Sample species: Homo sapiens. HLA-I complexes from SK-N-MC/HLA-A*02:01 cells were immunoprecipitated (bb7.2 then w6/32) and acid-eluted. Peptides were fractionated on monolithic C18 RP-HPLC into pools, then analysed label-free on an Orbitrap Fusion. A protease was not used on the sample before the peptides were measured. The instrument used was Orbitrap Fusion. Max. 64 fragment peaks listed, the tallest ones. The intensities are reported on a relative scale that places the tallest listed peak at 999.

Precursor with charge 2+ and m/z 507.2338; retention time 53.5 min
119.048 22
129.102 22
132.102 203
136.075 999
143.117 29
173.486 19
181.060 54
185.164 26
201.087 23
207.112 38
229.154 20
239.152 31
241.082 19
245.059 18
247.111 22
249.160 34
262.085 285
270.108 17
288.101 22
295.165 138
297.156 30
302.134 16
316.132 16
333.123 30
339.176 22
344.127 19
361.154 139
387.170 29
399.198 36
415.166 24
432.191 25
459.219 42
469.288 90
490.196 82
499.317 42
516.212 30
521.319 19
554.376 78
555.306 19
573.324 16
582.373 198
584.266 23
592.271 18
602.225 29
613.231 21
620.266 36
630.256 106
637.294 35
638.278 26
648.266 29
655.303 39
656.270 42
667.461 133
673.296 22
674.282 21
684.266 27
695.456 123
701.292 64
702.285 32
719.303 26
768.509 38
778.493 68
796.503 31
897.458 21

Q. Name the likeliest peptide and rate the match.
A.
1) NM(+15.99)VEGTAYL, probability 0.99

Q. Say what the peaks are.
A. y1 132.102; Y immonium 136.075; b2-NH3 245.059; int. M(+15.99)V 247.111; b2 262.085; y2 295.165; b3-CH4SO 297.156; b3-NH3 344.127; b3 361.154; b4 490.196; b6-CH4SO 584.266; a6 620.266; b6-H2O 630.256; b6 648.266; b7-CH4SO 655.303; b7-H2O 701.292; b7 719.303

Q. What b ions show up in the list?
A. b2, b3, b4, b6 and b7.

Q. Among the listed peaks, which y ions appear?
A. y1 and y2.